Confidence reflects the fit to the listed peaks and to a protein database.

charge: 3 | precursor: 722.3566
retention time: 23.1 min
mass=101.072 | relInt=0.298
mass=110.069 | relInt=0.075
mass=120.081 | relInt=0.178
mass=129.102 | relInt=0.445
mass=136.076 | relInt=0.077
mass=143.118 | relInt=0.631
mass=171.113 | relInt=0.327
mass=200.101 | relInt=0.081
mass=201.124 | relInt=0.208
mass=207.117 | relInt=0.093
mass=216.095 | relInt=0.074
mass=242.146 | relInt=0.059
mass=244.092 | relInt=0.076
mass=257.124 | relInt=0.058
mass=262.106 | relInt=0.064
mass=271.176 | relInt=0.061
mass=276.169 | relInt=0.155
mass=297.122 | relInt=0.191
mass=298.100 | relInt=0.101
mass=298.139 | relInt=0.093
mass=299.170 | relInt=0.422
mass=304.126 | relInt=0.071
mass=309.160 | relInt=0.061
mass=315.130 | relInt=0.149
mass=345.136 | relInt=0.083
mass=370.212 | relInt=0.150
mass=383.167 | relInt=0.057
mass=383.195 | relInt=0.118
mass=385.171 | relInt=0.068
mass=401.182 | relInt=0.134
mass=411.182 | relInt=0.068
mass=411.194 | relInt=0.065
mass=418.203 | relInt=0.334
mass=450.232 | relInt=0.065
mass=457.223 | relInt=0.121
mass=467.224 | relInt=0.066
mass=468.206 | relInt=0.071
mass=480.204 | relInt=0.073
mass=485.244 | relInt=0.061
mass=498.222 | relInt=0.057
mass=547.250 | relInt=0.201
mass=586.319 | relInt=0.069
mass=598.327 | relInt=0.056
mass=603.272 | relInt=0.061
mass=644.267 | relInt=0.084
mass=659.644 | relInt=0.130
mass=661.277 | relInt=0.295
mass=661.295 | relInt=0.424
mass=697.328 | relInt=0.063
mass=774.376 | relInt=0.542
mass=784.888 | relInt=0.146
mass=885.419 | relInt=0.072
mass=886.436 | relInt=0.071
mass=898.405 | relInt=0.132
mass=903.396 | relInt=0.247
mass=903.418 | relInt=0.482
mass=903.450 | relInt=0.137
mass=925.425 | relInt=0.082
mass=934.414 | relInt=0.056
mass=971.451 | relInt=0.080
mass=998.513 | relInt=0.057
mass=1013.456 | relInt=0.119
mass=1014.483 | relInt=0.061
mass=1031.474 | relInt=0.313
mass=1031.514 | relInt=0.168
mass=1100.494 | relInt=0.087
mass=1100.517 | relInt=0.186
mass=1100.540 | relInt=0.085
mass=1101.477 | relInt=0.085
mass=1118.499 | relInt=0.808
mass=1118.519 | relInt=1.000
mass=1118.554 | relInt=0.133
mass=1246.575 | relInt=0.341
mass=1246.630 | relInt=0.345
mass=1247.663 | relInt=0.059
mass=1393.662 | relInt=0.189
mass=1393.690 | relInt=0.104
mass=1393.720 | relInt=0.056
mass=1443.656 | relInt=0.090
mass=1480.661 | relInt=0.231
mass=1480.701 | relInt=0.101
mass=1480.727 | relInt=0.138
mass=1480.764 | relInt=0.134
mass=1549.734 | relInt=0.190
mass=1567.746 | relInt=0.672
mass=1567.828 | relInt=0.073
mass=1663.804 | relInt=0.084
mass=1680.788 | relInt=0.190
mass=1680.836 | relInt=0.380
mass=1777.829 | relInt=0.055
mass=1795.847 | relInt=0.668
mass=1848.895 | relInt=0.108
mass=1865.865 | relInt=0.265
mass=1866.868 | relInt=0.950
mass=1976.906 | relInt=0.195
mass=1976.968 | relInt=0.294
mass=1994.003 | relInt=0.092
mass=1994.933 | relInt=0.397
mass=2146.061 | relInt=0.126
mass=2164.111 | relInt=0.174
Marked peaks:
mz,ion
262.106,y2
418.203,y3
547.250,y4
661.295,y5
774.376,y6
903.418,y7
1031.474,y8
1118.499,y9
1246.575,y10
1393.662,y11
697.328,y11²⁺
1480.701,y12
1567.746,y13
1680.836,y14
1795.847,y15
898.405,y15²⁺
1866.868,y16
1994.933,y17
171.113,b2
299.170,b3
370.212,b4
485.244,b5
598.327,b6
244.092,y2-H2O
401.182,y3-NH3
644.267,y5-NH3
885.419,y7-H2O
1013.456,y8-H2O
1014.483,y8-NH3
1100.494,y9-H2O
1101.477,y9-NH3
1549.734,y13-H2O
1663.804,y14-NH3
1777.829,y15-H2O
1848.895,y16-H2O
925.425,y16-NH3²⁺
1976.906,y17-H2O
467.224,b5-H2O
468.206,b5-NH3
143.118,a2
271.176,a3
200.101,QA internal
201.124,LS internal
216.095,SQ internal
242.146,LQ internal
276.169,FK internal
315.130,QAD internal
345.136,SQE internal
450.232,SSFK internal
101.072,imm. Q
120.081,imm. F
886.436,y7-H2O 13C
Shortlist:
1) GLQADLSSFKSQELNERNE - 0.99
Modified residues: none | Error: +3.8 ppm | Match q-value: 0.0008 | Protein's organism: Homo sapiens

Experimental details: Species: Homo sapiens. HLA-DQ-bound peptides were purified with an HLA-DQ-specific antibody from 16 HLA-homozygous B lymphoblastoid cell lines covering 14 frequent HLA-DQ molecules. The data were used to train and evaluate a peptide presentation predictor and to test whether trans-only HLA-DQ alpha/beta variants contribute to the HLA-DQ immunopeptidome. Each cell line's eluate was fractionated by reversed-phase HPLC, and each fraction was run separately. Sample details: run type: fraction series; strain: IHW09100; material: HLA-homozygous B lymphoblastoid cells; medium: RPMI with 15% fetal bovine serum and sodium pyruvate; extract: HLA-DQ-bound peptides (SPVL3 antibody affinity eluate); fraction: RP-HPLC fraction 21. The analysis was done without digesting the sample with a protease. Tandem mass spectra were obtained on TripleTOF 5600.